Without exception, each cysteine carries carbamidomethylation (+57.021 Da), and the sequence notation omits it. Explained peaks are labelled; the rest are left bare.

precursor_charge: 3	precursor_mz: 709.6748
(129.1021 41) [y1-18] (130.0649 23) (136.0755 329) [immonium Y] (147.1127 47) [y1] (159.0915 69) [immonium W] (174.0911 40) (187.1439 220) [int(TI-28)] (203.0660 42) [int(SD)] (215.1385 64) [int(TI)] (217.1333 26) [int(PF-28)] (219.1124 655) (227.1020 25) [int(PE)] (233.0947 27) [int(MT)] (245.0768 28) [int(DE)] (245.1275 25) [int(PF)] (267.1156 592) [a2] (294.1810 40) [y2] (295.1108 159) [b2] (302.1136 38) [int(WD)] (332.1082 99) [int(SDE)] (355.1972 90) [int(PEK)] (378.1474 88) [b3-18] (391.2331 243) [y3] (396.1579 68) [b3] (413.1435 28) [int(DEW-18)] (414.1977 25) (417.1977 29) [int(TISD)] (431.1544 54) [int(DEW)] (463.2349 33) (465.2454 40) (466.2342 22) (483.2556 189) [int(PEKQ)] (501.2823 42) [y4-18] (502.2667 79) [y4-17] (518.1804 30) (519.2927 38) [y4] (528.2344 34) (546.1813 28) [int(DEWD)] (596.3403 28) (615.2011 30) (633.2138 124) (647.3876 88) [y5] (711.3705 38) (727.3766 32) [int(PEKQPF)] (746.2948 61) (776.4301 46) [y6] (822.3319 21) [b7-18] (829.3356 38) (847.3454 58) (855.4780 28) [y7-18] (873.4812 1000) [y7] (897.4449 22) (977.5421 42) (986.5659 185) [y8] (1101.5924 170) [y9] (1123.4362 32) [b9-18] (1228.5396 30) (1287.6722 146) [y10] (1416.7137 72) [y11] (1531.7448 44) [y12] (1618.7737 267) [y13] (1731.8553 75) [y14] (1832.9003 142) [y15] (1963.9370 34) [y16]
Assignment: YMTISDEWDIPEKQPFK (confident, 99%)
Modifications: none | Molecular formula: C98H143N21O30S | Error: -0.2 ppm | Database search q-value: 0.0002 | Order not fixed by the main ion series: none

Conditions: Enzyme: trypsin. The measurements were made on Orbitrap Fusion Lumos.